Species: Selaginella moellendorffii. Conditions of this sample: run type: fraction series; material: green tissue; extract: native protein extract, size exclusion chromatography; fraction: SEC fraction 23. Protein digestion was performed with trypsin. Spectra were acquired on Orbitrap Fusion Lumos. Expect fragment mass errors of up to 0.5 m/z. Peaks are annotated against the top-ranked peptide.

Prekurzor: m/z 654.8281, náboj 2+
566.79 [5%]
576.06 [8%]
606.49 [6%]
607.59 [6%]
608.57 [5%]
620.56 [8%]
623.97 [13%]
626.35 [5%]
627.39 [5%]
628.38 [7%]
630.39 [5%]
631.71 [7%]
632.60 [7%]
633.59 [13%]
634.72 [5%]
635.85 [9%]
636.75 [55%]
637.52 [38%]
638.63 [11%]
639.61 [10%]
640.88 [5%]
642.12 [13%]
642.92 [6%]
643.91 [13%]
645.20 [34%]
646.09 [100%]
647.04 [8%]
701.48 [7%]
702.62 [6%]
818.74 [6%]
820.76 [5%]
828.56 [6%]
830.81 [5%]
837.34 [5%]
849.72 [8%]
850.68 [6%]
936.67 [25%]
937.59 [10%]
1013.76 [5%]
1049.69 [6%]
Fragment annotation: 620.56 y6; 646.09 p-18^2; 849.72 y8; 936.67 y9; 937.59 y9 13C; 1013.76 b11-18; 1049.69 y10
Interpretation: GTTISNDGATIMK
Match confidence: 99%
Mods: none; Backbone bonds with an ion: 4 of 12; Protein's organism: Selaginella moellendorffii; Precursor neutral mass: 1307.642 Da; Residues the ladder does not order: G1-T3, N6-D7, G8-K13